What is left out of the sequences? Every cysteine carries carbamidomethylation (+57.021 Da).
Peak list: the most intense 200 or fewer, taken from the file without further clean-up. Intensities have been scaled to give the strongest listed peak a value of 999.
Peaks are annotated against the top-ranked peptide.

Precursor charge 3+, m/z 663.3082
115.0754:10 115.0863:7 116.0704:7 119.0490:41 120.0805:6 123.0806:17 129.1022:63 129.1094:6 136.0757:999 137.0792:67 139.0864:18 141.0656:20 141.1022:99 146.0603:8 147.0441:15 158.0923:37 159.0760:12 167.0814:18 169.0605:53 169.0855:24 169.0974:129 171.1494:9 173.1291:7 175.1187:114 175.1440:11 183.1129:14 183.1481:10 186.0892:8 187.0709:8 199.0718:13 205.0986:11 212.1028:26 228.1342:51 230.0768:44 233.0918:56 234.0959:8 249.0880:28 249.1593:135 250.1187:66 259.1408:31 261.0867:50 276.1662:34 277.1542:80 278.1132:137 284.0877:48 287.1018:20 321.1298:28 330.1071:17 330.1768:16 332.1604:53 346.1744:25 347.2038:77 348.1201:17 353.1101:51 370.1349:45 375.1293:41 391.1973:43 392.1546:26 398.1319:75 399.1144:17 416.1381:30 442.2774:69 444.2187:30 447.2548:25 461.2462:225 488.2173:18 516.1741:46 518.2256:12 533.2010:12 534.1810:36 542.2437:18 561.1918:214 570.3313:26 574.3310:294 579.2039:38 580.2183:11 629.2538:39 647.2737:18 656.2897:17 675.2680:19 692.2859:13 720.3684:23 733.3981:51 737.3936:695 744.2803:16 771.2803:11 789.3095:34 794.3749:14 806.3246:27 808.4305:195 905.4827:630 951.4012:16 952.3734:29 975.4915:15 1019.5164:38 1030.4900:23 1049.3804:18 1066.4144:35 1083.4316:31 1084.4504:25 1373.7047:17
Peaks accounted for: 175.1187 [y1 +R], 276.1662 [y2 +T], 347.2038 [y3 +A], 461.2462 [y4 +N], 574.3310 [y5 +L], 737.3936 [y6 +Y], 808.4305 [y7 +A], 905.4827 [y8 +P], 1019.5164 [y9 +N], 187.0709 [b2 +EG], 416.1381 [b4 +DN], 579.2039 [b5 +Y], 692.2859 [b6 +L], 806.3246 [b7 +N], 1083.4316 [b9 +YN], 158.0923 [y1-17], 259.1408 [y2-17], 330.1768 [y3-17], 444.2187 [y4-17], 720.3684 [y6-17], 169.0605 [b2-18], 284.0877 [b3-18], 398.1319 [b4-18], 399.1144 [b4-17], 561.1918 [b5-18], 675.2680 [b6-17], 789.3095 [b7-17], 952.3734 [b8-17], 1066.4144 [b9-17], 159.0760 [a2], 141.1022 [int(PA-28)], 169.0974 [int(PA)], 212.1028 [int(NP)], 228.1342 [int(LN)], 230.0768 [int(DN)], 249.1593 [int(YL-28)], 250.1187 [int(NY-28)], 277.1542 [int(YL)], 278.1132 [int(NY)], 332.1604 [int(PAY)], 391.1973 [int(NYL)], 392.1546 [int(NYN)], 136.0757 [imm Y], 137.0792 [imm Y iso1]
Leading candidate: EGDNYLNYNPAYLNATR, 99%
Elemental formula: C87H126N24O30 | Monoisotopic mass: 1986.9072 Da | Bond coverage: 14 of 16 | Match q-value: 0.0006 | Protein: Small ribosomal subunit protein uS9 (rpsI, Q31L34) | Residues: 38-54

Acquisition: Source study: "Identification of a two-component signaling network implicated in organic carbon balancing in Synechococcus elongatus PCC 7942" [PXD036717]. Sample organism: Synechococcus elongatus PCC 7942 = FACHB-805. enzyme=trypsin. Spectra from Q Exactive. Processing: isotope clusters collapsed and converted to charge 1; other peaks left as measured.